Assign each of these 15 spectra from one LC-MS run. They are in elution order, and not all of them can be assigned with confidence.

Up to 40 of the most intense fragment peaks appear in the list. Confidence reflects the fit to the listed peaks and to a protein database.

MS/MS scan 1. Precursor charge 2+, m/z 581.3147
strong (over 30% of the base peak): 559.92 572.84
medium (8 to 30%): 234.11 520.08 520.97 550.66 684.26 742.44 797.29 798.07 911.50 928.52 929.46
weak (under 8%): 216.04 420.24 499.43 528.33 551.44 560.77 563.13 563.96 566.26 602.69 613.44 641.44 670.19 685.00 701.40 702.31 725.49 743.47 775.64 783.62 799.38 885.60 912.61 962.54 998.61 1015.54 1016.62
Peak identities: {"y2+": 234.11, "y4+": 420.24, "b4+": 528.33, "a5+": 613.44, "b5+": 641.44, "b6-NH3+": 725.49, "b6+": 742.44, "b6+ isotope": 743.47, "b7+": 799.38, "b8-NH3+": 911.50, "b8-NH3+ isotope": 912.61, "b8+": 928.52, "b8+ isotope": 929.46, "y9+": 962.54, "b9-NH3+": 998.61, "b9+": 1015.54, "b9+ isotope": 1016.62}
Sequence: (carb)-RLTNLTGESK 85%
Chemical formula: C47H84N16O18
From protein: Citrate synthase 2 (citZ, P39120)
Neutral mass: 1160.615 Da
Order not shown by the fragments: L2-N4

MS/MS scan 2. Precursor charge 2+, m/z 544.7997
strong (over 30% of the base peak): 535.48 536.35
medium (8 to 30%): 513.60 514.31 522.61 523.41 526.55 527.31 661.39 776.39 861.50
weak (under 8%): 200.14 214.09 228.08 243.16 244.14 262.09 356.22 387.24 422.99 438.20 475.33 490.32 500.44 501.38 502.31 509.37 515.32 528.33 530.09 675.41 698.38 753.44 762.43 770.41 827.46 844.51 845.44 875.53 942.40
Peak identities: -
Sequence: none found
Neutral mass: 1087.585 Da

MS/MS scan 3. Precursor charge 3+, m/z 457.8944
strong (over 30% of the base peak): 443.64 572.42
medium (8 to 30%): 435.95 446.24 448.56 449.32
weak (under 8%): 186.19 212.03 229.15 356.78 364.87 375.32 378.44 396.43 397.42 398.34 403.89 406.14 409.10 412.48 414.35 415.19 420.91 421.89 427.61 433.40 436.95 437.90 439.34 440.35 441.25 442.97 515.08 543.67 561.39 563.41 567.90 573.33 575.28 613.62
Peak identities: {"b2+": 229.15, "y11++": 572.42}
Sequence: (carb)-GKGGSMHIADLDK 55%; GK(carb)GGSMHIADLDK 30%
Too few site-determining ions to place the modification firmly.
From protein: Acetoin:2,6-dichlorophenolindophenol oxidoreductase subunit alpha (acoA, O31404)
Neutral mass: 1370.661 Da

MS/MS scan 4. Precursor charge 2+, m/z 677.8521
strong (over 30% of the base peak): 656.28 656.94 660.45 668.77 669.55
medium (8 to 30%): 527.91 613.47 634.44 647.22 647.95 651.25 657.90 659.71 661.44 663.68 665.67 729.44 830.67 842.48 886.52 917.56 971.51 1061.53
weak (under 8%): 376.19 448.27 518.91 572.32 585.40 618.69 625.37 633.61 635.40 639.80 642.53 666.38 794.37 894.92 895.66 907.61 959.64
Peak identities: {"y4+": 448.27, "y10-H2O++": 518.91, "y10++": 527.91, "y11++": 585.40, "prec-H2O++": 668.77, "b8+": 794.37, "y8+": 830.67, "b9+": 907.61, "y9+": 917.56, "b11-H2O+": 1061.53}
Sequence: (carb)-AADHSGVILTAEK 65%
Neutral mass: 1353.690 Da

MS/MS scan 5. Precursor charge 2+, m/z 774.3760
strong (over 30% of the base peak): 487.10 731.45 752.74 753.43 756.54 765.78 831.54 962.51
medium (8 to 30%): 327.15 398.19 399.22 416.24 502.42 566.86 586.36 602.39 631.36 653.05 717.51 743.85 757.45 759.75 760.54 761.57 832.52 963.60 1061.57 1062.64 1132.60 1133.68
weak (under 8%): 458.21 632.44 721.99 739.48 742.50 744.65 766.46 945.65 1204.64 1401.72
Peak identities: {"b3-H2O+": 327.15, "b4-H2O+": 398.19, "b4-H2O+ isotope": 399.22, "b4+": 416.24, "b5+": 487.10, "y4+": 502.42, "y10++": 566.86, "b6+": 586.36, "y11++": 602.39, "y5+": 631.36, "y5+ isotope": 632.44, "y12++": 653.05, "y13++ or b7+": 717.51, "y6-H2O+": 742.50, "y6+": 760.54, "y6+ isotope": 761.57, "prec-H2O++": 765.78, "y7+": 831.54, "y7+ isotope": 832.52, "y8-NH3+": 945.65, "y8+": 962.51, "y8+ isotope": 963.60, "y9+": 1061.57, "y9+ isotope": 1062.64, "y10+": 1132.60, "y10+ isotope": 1133.68, "b13+": 1401.72}
Sequence: (carb)-AETAAVMAEEQRAK 90%
Chemical formula: C62H106N20O24S
From protein: Phage shock protein A homolog (ydjF, P54617)
Neutral mass: 1546.737 Da
Order not shown by the fragments: A1-E2, Q11-A13

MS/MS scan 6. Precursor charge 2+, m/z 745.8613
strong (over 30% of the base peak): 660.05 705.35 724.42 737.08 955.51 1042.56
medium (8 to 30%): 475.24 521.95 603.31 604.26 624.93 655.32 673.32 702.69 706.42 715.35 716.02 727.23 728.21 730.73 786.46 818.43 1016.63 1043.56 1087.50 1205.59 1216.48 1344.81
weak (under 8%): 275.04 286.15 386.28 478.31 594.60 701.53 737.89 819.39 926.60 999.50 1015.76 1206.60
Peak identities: {"y2+": 275.04, "b2+": 286.15, "y3-H2O+": 386.28, "y4+": 475.24, "y8++": 478.31, "y9++": 521.95, "y10++": 603.31, "y5+": 604.26, "b5-H2O+": 655.32, "y11++": 660.05, "b5+": 673.32, "y6+": 705.35, "y6+ isotope": 706.42, "prec-H2O++": 737.08, "b6+": 786.46, "y7+": 818.43, "y7+ isotope": 819.39, "y8+": 955.51, "b8-NH3+": 999.50, "b8+": 1016.63, "y9+": 1042.56, "y9+ isotope": 1043.56, "b9+": 1087.50, "y10+": 1205.59, "y10+ isotope": 1206.60, "b10+": 1216.48}
Sequence: (carb)-EIYSHLTEAEQK 90%
Chemical formula: C64H99N17O24
From protein: Mannitol-1-phosphate 5-dehydrogenase (mtlD, P42957)
Neutral mass: 1489.708 Da
Order not shown by the fragments: Q11-K12

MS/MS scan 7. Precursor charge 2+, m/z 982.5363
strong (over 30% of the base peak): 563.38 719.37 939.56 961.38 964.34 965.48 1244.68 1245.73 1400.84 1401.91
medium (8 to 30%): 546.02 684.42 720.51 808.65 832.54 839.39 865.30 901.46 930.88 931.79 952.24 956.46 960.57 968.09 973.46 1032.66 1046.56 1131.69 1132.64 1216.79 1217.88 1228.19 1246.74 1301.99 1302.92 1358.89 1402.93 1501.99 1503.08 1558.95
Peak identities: {"y6+": 563.38, "y8+": 719.37, "y8+ isotope": 720.51, "y16++": 808.65, "y9+": 832.54, "y17++": 865.30, "b9+": 1032.66, "b10+": 1131.69, "b10+ isotope": 1132.64, "a11+": 1216.79, "b11+": 1244.68, "y13+": 1245.73, "y13+ isotope": 1246.74, "y14+": 1358.89, "b13+": 1400.84, "b13+ isotope": 1401.91, "b14+": 1501.99, "b14+ isotope": 1503.08, "b15+": 1558.95}
Sequence: AYLQELGTRVIGVTGSNGK isolated at M+1 99%
Chemical formula: C85H143N25O28
From protein: UDP-N-acetylmuramoyl-tripeptide--D-alanyl-D-alanine ligase (murF, P96613)
Neutral mass: 1963.058 Da (M+1 peak)
Order not shown by the fragments: A1-Y2, Q4-E5, G7-R9, G12-V13, S16-K19

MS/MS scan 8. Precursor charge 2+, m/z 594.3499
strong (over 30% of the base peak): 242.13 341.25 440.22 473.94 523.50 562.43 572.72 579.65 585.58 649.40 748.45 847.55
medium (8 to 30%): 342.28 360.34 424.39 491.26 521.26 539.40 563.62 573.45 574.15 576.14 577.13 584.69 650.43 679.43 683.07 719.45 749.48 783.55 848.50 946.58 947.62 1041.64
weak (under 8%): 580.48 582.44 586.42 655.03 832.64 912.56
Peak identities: {"b2+": 242.13, "b3+": 341.25, "y3+": 360.34, "y8++": 424.39, "b4+": 440.22, "y9++": 473.94, "y4+": 491.26, "b10++ or b5-H2O+": 521.26, "y10++": 523.50, "b5+": 539.40, "y5+": 562.43, "prec-H2O++": 585.58, "y6+": 649.40, "y6+ isotope": 650.43, "b7-H2O+": 679.43, "y7+": 748.45, "y7+ isotope": 749.48, "y8+": 847.55, "y8+ isotope": 848.50, "y9+": 946.58, "y9+ isotope": 947.62, "b10+": 1041.64}
Sequence: (carb)-VVVVVSAMGRK 90%
Chemical formula: C51H94N16O14S
From protein: Aspartokinase 1 (dapG, Q04795)
Neutral mass: 1186.685 Da
Order not shown by the fragments: G9-R10

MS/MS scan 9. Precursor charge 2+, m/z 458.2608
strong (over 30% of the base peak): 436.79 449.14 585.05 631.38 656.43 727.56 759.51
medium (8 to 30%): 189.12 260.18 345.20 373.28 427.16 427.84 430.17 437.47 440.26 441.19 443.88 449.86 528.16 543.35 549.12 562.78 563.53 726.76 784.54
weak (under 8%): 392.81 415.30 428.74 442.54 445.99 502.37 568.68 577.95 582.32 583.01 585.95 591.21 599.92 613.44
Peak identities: {"y2+": 189.12, "y3+": 260.18, "y4+": 373.28, "b7++": 392.81, "prec-H2O++": 449.14, "y5+": 502.37, "b4+": 543.35, "y6-H2O+": 613.44, "y6+": 631.38, "b5+": 656.43, "b6+": 727.56, "y7+": 759.51, "b7+": 784.54}
Sequence: (carb)-IKEEIAGL 85%
Chemical formula: C40H70N10O14
From protein: Glycerol-3-phosphate cytidylyltransferase (tagD, P27623)
Neutral mass: 914.507 Da
Order not shown by the fragments: none

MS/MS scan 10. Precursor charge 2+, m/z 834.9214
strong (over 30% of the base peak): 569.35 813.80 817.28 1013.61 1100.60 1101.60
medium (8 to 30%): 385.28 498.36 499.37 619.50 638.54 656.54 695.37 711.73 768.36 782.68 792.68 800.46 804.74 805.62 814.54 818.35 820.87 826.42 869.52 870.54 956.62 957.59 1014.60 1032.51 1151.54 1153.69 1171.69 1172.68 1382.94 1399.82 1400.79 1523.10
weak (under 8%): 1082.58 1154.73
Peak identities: {"b3+": 385.28, "b4+": 498.36, "b4+ isotope": 499.37, "b5+": 569.35, "y5+": 619.50, "b6-H2O+": 638.54, "b6+": 656.54, "b8+": 800.46, "y7+": 869.52, "y7+ isotope": 870.54, "y8+": 956.62, "y8+ isotope": 957.59, "y9+": 1013.61, "y9+ isotope": 1014.60, "y10-H2O+": 1082.58, "y10+": 1100.60, "y10+ isotope": 1101.60, "b11+": 1151.54, "y11-H2O+": 1153.69, "y11+": 1171.69, "y11+ isotope": 1172.68, "y13+": 1399.82, "y13+ isotope": 1400.79}
Sequence: (cam)-VLDLASGSSYTEELK 70%
Neutral mass: 1667.828 Da

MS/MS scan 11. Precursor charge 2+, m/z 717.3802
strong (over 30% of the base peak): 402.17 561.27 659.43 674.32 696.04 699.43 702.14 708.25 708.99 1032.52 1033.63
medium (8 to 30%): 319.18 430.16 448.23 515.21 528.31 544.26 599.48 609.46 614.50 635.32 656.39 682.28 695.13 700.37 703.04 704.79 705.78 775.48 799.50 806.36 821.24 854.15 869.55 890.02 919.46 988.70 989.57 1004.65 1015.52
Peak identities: -
Sequence: none found
Neutral mass: 1432.746 Da

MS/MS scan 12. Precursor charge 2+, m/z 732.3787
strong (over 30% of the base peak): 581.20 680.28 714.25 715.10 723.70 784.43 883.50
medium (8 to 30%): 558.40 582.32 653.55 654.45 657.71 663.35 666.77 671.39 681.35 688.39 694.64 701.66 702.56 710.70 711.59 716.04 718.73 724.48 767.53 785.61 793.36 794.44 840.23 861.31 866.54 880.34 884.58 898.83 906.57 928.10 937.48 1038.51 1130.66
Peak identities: {"b5+": 558.40, "y5+": 581.20, "y5+ isotope": 582.32, "b6+": 671.39, "y6+": 680.28, "y6+ isotope": 681.35, "prec-H2O++": 723.70, "b7+": 784.43, "b7+ isotope": 785.61, "y7+": 793.36, "y7+ isotope": 794.44, "b8-NH3+": 866.54, "b8+": 883.50, "b8+ isotope": 884.58, "y8+": 906.57}
Sequence: (carb)-TGKLDLIVNGYNN 35%
Neutral mass: 1462.743 Da

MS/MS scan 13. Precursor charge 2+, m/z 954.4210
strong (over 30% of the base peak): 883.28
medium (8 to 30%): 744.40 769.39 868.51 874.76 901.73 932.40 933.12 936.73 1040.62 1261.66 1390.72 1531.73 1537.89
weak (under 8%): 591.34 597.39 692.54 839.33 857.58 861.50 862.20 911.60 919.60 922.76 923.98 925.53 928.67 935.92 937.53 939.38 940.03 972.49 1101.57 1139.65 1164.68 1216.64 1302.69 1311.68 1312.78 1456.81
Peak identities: {"y5+": 591.34, "y6+": 692.54, "b6+": 769.39, "b7+": 868.51, "y9+": 1040.62, "y10+": 1139.65, "b10+": 1216.64, "y11+": 1302.69, "b13+": 1531.73}
Sequence: (carb)-GYDVQYVSNFTDVDDK 40%
Neutral mass: 1906.827 Da

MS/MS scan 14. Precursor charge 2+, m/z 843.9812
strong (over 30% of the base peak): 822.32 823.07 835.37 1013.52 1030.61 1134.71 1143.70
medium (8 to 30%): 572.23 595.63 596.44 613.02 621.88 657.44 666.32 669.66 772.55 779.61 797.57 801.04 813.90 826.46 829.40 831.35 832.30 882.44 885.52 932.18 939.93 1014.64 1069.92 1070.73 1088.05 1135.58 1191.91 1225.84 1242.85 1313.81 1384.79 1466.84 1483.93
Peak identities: -
Sequence: unassigned
Neutral mass: 1685.948 Da

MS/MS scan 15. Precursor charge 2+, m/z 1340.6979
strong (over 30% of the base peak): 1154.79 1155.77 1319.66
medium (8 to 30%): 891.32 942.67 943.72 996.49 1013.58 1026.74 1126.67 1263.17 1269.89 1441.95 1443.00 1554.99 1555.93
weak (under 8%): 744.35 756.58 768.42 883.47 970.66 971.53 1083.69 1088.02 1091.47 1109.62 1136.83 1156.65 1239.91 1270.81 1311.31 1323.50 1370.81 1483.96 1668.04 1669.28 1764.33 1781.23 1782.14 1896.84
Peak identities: -
Sequence: none found
Neutral mass: 2679.381 Da

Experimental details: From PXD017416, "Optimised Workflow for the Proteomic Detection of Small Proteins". Taxonomy: Bacillus subtilis subsp. subtilis str. 168. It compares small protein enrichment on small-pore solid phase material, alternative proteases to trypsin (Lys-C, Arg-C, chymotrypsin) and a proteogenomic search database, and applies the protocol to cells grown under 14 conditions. Conditions of this sample: strain: 168 trp+; material: cells; extract: Lys-C digest; method: LTQ Orbitrap Elite, CID. The proteins had been digested by trypsin. Fragmentation method: CID. Low-resolution MS/MS; allow 0.5 m/z on fragment masses.